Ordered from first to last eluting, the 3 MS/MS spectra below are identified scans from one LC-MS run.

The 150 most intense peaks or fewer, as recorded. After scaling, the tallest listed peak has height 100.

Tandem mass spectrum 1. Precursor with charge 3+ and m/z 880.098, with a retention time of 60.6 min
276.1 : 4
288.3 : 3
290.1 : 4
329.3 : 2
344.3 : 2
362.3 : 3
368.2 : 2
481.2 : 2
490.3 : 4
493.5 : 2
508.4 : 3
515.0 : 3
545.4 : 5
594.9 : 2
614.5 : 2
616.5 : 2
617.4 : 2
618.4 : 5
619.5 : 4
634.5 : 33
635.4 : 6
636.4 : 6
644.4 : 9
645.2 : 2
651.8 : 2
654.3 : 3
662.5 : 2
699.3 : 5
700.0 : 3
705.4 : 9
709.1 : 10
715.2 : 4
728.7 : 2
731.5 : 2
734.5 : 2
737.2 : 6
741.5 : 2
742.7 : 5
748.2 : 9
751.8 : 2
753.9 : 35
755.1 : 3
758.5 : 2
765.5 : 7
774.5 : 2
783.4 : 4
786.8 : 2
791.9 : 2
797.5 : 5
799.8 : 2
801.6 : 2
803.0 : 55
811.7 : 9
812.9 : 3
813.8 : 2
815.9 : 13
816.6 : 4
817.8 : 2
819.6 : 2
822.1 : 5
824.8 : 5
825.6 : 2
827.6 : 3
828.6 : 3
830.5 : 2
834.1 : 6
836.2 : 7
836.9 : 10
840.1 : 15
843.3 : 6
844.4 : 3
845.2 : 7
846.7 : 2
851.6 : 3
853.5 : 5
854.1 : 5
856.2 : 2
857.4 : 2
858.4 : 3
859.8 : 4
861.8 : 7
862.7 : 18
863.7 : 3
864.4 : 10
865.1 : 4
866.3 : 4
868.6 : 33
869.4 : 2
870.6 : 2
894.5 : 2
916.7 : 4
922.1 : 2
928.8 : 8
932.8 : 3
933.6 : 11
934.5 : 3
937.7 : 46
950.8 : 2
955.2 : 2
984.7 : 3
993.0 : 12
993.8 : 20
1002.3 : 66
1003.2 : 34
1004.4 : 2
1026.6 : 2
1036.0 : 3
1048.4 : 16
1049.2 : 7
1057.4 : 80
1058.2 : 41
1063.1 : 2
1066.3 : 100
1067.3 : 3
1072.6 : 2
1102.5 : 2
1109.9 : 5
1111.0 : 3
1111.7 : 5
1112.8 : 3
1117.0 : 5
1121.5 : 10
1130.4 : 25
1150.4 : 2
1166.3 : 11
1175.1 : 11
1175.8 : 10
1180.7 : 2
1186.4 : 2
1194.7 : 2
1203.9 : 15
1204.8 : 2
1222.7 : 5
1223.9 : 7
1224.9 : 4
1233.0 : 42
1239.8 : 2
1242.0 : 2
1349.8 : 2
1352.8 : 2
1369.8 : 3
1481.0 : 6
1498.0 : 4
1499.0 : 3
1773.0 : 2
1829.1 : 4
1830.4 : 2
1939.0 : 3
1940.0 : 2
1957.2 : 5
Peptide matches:
1. MTFKQEENTIEVVRPSDSKEDR [99%]
Molecular formula: C110H180N32O41S | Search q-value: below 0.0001 | Residues whose order the peaks leave open: E7-N8, T9-I10, V12-R14, P15-D17, S18-E20
Explained peaks: 1066.3 y18(2+), 1002.3 y17(2+), 803.0 y20(3+), 937.7 y16(2+), 1233.0 b21(2+), 753.9 y19(3+), 634.5 y5, 1130.4 y19(2+), 993.8 y17-NH3(2+) or b17-H2O(2+), 1203.9 y20(2+), 815.9 y14(2+), 993.0 y17-H2O(2+), 933.6 y8, 1175.1 b20(2+), 1166.3 b20-H2O(2+), 1121.5 y19-H2O(2+) or y19-NH3(2+), 709.1 y12(2+), 836.9 y21(3+), 864.4 y15-NH3(2+) or y15-H2O(2+), 705.4 y18-H2O(3+) or y18-NH3(3+), 644.4 y11(2+), 928.8 y16-H2O(2+) or y16-NH3(2+), 636.4 b5, 635.4 y5 isotope, 618.4 b5-H2O, 853.5 b14(2+), 1222.7 b10, 490.3 b4-H2O, 290.1 y2, 934.5 y8 isotope, 508.4 b4

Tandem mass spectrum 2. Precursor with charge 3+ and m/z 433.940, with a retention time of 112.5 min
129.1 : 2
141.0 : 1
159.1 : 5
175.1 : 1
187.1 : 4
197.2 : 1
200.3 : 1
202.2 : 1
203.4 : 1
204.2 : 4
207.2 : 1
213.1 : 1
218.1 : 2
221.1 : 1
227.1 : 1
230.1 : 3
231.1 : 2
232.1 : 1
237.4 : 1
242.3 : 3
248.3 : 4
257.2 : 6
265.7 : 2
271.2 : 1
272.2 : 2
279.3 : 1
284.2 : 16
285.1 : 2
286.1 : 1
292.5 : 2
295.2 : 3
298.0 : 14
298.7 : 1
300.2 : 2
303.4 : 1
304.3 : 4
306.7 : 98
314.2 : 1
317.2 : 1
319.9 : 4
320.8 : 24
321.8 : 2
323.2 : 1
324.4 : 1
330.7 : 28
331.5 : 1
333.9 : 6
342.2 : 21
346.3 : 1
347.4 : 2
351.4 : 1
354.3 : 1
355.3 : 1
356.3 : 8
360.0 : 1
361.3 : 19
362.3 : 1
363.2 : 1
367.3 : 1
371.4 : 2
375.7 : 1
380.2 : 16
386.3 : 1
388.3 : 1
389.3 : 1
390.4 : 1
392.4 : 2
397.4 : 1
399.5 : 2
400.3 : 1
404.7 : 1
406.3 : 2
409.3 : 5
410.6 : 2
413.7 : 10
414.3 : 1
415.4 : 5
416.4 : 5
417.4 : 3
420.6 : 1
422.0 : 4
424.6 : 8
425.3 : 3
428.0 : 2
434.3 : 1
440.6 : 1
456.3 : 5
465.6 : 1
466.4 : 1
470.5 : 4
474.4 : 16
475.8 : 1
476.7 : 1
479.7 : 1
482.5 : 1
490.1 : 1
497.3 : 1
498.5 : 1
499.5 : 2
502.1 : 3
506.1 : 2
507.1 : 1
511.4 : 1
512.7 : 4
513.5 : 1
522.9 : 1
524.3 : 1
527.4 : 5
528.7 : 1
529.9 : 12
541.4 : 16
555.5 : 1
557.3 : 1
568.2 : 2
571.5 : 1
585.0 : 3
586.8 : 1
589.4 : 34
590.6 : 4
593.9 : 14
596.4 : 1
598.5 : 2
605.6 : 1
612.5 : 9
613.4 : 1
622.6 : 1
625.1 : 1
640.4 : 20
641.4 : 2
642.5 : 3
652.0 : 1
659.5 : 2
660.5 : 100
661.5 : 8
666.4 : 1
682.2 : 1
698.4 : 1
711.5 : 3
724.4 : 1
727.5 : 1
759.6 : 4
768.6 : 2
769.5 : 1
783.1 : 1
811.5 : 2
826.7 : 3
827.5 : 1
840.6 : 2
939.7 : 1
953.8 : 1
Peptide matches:
1. LKWLVADLLTK [99%]
Molecular formula: C63H106N14O15 | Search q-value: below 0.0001 | Residues whose order the peaks leave open: W3-L4, T10-K11
Explained peaks: 660.5 y6, 589.4 y5, 330.7 y6(2+), 320.8 b5(2+), 640.4 b5, 361.3 y3, 380.2 y7(2+), 541.4 b4, 474.4 y4, 593.9 y10(2+), 529.9 y9(2+), 413.7 b7(2+), 661.5 y6 isotope, 356.3 b6(2+), 456.3 y4-H2O, 159.1 Imm-W, 248.3 y2, 590.6 y5 isotope, 759.6 y7, 470.5 b8(2+), 711.5 b6, 826.7 b7, 242.3 b2, 295.2 y5(2+), 230.1 y2-H2O, 641.4 b5 isotope, 362.3 y3 isotope, 827.5 b7 isotope

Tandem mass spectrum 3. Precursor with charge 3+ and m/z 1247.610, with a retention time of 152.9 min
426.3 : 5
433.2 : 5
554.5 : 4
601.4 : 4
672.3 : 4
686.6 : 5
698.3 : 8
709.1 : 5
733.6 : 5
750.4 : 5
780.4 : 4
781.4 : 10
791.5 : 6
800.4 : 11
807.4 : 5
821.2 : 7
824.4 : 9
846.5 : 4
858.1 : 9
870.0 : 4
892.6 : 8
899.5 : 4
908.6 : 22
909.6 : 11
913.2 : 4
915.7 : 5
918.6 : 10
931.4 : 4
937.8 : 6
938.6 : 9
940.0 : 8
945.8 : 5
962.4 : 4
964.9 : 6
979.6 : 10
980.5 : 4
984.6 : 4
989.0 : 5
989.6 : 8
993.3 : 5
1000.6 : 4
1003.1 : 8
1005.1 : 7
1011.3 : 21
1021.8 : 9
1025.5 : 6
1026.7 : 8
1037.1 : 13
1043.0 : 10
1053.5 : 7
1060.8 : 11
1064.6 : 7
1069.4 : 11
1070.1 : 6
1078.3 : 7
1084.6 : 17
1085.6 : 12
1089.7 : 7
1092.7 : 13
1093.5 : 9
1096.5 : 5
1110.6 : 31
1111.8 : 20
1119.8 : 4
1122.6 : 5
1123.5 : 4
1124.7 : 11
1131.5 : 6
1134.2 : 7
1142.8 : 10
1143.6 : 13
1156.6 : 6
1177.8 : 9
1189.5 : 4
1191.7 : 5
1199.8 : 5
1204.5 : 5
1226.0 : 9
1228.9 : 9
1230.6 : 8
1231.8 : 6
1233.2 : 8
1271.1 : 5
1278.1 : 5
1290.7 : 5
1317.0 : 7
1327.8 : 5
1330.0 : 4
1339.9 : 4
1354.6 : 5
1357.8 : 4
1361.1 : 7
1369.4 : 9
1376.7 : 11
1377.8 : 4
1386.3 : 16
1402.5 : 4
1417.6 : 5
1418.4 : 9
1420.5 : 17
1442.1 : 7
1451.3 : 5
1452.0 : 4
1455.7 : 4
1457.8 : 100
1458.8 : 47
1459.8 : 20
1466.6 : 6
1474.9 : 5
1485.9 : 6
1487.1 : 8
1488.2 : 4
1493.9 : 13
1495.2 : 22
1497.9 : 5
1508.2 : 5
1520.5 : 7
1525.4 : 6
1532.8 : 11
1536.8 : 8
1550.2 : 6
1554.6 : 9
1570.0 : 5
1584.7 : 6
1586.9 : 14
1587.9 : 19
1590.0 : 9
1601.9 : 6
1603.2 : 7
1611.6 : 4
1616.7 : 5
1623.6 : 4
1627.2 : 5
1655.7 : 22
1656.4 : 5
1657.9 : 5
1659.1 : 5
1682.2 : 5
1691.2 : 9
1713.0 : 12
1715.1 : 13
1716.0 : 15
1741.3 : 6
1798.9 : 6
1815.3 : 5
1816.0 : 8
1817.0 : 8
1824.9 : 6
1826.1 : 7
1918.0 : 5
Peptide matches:
1. HDSIGIDAVAMC(cam)VNDILTTGAEPLYFLDYIATNK [90%]
Molecular formula: C166H258N40O54S2 | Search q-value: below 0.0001 | Residues whose order the peaks leave open: H1-V9, C12-L17, P23-Y25, F26-L27, D28-K34
Explained peaks: 1457.8 y12, 1458.8 y12 isotope, 1110.6 b11, 908.6 b9, 1111.8 b11 isotope, 1084.6 y9, 1716.0 y15 isotope, 1586.9 y13, 1715.1 y15, 1092.7 b11-H2O, 1085.6 y9 isotope, 1069.4 b21-H2O(2+), 909.6 b9 isotope, 781.4 a8, 1142.8 b22(2+), 979.6 b10, 1093.5 b11-H2O isotope, 824.4 y7, 858.1 y15(2+), 1177.8 y21-H2O(2+), 1816.0 y16, 1817.0 y16 isotope, 1826.1 b17 isotope, 1824.9 b17, 1659.1 y14 isotope, 1657.9 y14, 980.5 b10 isotope, 913.2 b17(2+)

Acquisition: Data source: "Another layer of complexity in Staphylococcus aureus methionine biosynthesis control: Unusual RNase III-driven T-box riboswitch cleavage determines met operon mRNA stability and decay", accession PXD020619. The sample is from Staphylococcus aureus subsp. aureus str. Newman. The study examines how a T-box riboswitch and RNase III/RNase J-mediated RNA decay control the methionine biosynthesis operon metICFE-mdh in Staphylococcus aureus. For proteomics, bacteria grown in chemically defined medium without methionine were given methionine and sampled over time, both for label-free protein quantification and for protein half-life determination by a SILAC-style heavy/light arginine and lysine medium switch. Protease: trypsin. Peptide fragmentation: CID. Fragments were measured at unit resolution, so match them within 0.5 m/z.